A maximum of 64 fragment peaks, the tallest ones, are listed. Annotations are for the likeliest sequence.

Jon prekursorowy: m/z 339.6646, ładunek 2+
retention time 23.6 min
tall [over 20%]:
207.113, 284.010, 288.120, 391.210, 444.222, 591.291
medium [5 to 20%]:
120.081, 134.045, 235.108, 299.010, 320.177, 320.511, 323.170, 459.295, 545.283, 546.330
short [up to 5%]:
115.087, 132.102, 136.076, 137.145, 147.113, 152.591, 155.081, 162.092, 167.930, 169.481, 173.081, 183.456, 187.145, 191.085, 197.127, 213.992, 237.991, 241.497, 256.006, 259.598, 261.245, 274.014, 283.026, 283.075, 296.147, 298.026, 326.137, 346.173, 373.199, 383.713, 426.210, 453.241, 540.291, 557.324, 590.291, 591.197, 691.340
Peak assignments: {"444.222": "y4", "207.113": "a2", "591.291": "y5", "288.120": "y3", "391.210": "b3", "545.283": "b5", "120.081": "Imm-F", "134.045": "y1", "235.108": "b2", "373.199": "b3-H2O", "426.210": "y4-H2O", "296.147": "y5++", "155.081": "int. PG"}
Hits:
1. SFRPGD	fair
Precursor neutral mass: 677.315 Da

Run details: Source species: Homo sapiens. Fragmentation by HCD.